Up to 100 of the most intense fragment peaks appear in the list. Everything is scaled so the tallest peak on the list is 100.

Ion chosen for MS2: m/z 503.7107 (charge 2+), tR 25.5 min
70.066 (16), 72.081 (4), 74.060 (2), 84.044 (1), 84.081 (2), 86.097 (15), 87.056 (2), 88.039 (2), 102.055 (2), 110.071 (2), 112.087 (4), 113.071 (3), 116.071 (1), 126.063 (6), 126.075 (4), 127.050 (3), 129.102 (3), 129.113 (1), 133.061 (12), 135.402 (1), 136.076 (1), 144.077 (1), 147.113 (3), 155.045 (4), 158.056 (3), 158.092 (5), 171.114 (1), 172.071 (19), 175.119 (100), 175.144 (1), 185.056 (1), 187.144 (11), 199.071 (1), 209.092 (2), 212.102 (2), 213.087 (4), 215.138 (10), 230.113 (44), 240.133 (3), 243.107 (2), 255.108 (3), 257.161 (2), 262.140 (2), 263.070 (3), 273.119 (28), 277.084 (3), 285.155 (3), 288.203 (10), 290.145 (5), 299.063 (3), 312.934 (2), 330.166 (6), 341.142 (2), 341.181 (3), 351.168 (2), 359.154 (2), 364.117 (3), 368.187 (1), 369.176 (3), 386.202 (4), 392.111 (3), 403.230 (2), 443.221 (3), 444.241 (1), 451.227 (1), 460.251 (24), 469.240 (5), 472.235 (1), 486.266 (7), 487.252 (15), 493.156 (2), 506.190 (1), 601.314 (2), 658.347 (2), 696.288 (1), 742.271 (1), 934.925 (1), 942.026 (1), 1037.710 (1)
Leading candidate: GNLTDM[+15.9949]EPN - 99%
Mods: oxidation on M6 | Theoretical neutral mass: 1005.4073 Da | Precursor mass error: -0.5 ppm | Explained intensity: 34% | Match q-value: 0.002 | Protein match: 4-hydroxyphenylpyruvate dioxygenase (HPD, Q5EA20) | Taxon: Bos taurus | Observed mass: 1005.407 Da
Fragment annotation:
y1 133.06
y2 230.11
y3 359.15
y4 506.19
b2 172.07
b3 285.16
b4 386.20
y2-H2O 212.10
y2-NH3 213.09
y3-H2O 341.14
b2-NH3 155.05
b4-NH3 369.18
a2 144.08
a3 257.16
internal LTD 330.17
internal TDM[+15.9949] 364.12
internal DM[+15.9949]E 392.11
internal TDM[+15.9949]E 493.16
imm(P) 70.07
imm(T) 74.06
imm(E-H2O) 84.04
imm(L/I) 86.10
imm(N) 87.06
imm(D) 88.04
imm(E) 102.06

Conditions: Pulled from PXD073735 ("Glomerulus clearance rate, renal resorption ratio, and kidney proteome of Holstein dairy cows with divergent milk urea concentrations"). Source species: Bos taurus. Recorded for this sample: strain: German Holstein; material: kidney cortex and medulla; medium: total mixed ration, 15% crude protein. The digest was prepared with trypsin. Acquired on Q Exactive HF.